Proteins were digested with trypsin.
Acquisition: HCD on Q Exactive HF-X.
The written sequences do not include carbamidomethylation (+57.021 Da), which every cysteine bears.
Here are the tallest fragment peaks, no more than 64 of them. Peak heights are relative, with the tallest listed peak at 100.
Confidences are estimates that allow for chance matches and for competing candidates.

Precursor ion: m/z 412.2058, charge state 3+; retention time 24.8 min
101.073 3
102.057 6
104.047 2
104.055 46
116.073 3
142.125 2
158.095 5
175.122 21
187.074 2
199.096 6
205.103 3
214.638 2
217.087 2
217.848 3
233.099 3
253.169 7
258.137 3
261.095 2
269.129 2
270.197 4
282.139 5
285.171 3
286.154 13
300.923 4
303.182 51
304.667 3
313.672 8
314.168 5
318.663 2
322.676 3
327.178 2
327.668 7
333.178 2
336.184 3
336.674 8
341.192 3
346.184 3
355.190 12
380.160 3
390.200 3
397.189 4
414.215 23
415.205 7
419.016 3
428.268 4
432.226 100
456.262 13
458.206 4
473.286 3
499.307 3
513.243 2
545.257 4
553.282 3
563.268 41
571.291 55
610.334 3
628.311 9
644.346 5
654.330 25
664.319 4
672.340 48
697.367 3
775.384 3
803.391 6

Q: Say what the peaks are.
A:
175.122,y1
303.182,y2
432.226,y3
563.268,y4
282.139,y4++
664.319,y5
270.197,b2
456.262,b4
571.291,b5
672.340,b6
336.674,b6++
803.391,b7
158.095,y1-NH3
285.171,y2-H2O
286.154,y2-NH3
414.215,y3-H2O
545.257,y4-H2O
253.169,b2-NH3
553.282,b5-H2O
654.330,b6-H2O
327.668,b6-H2O++
458.206,b8-NH3++
428.268,a4
644.346,a6
775.384,a7
187.074,GE internal
205.103,TM-CO internal
217.087,DT internal
233.099,TM internal
261.095,ME internal
101.073,imm(Q)
102.057,imm(E)
104.055,imm(M)

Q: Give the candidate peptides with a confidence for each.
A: LRGEDTMEQR 0.99

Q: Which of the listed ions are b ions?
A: b2, b4, b5, b6 and b7.

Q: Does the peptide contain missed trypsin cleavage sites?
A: 1 left uncut: after R2.